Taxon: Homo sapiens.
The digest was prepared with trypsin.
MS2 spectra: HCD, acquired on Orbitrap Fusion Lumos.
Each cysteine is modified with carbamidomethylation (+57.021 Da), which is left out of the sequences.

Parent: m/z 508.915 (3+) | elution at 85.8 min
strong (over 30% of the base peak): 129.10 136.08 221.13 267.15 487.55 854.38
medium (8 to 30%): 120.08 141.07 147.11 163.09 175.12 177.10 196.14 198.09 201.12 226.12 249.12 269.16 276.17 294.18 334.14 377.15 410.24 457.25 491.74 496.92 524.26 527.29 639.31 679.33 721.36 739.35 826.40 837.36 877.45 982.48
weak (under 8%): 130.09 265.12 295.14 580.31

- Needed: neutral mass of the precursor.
  1523.723 Da [(m/z − 1.00728) × 3].

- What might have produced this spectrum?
  1. TFFFKDSQYWR: 99%

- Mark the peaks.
  a2 at 221.13, y6 at 854.38, immonium Y at 136.08, internal FF-CO at 267.15, y5 at 739.35, y1 at 175.12, y7 at 982.48, immonium F at 120.08, y7++ at 491.74, y3 at 524.26, internal FK at 276.17, b2 at 249.12, y6-NH3 at 837.36, internal FF at 295.14